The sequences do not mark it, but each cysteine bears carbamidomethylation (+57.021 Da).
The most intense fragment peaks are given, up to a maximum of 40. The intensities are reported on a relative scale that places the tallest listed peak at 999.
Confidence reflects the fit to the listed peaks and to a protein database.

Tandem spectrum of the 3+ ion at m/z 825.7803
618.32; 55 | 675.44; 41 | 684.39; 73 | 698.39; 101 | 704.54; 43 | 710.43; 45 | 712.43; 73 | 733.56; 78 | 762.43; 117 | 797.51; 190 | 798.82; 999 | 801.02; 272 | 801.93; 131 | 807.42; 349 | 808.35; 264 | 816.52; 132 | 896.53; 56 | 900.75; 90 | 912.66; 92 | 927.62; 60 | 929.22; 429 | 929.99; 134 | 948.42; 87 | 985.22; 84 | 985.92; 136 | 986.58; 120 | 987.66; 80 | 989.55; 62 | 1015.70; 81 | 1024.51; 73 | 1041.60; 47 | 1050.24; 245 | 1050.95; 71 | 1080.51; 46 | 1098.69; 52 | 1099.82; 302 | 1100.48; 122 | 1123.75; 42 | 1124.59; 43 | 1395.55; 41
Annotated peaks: y6 at 684.39; y7 +L at 797.51; y12 at 1395.55; y12++ at 698.39; y15++ +CIK[+4.0251] at 900.75; y16++ +G at 929.22; y17++ +L at 985.92; y18++ +E at 1050.95; y19++ +V at 1099.82; b5 at 618.32; b6 +G at 675.44; b8 +CI at 948.42; b9 +K[+4.0251] at 1080.51; b15++ at 896.53; y18-H2O++ at 1041.60; a7 at 807.42
Shortlist:
1) YLVELGCIK[+4.0251]PLCDLLTVMDSK[+4.0251]: 90%
Formula: C109H175[2H]8N25O33S3 | Calculated mass: 2474.3074 Da | Precursor error: +4.7 ppm | Share of listed intensity explained: 38% | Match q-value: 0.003 | Taxon: Homo sapiens | Measured neutral mass: 2474.319 Da | Stretches of unproven order: Y1-L2, C7-I8, P10-L14, T16-K21

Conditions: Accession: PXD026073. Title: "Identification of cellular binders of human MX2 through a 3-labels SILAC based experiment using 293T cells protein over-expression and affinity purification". Organism: Homo sapiens. The sample: strain: 293T; material: cell lysate; extract: streptavidin affinity purification. For digestion, trypsin was used. Data acquired on LTQ Orbitrap Velos. Low-resolution MS/MS; allow 0.5 m/z on fragment masses.